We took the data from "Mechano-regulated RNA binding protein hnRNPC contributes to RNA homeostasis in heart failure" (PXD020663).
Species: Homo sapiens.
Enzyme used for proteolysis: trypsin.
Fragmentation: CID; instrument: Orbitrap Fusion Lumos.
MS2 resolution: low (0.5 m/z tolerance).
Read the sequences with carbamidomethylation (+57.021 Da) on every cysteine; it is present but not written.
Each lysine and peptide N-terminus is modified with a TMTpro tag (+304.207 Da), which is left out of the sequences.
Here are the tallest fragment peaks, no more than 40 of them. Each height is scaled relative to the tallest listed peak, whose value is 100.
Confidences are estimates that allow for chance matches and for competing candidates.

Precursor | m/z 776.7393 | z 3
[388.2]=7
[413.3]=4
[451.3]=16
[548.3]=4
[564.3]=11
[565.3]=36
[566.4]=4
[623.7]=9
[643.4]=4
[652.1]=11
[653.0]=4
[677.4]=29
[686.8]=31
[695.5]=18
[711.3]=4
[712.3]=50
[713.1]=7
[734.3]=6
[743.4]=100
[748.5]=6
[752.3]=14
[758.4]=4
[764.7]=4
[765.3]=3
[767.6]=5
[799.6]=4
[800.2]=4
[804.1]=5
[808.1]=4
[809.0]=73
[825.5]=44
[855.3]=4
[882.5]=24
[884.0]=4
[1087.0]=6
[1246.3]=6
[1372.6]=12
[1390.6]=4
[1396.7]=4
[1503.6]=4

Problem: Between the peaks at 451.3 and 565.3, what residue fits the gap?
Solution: The interval measures 114.0 and matches asparagine (N), residue mass 114.0.

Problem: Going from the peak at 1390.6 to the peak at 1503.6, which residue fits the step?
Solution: That is a gap of 113.0, so it matches leucine or isoleucine (L/I) (residue mass 113.1).

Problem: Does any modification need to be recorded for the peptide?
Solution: None to report.

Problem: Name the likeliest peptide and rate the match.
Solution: NSGYEFDEGSIIFNK
Probability: 0.99
Could also be: nothing close

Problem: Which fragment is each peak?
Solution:
y4^2+ 413.3
y1 451.3
y2-17 548.3
y2 565.3
y2 13C 566.4
b8^2+ 623.7
b9-18^2+ 643.4
b9^2+ 652.1
b10-18^2+ 686.8
b10^2+ or y3-17 695.5
y3 712.3
y3 13C 713.1
b11-18^2+ 743.4
b11^2+ 752.3
b12^2+ 809.0
y4 825.5
b5 855.3
b13^2+ 882.5
b8 1246.3
b10-18 1372.6
b10 1390.6
b11 1503.6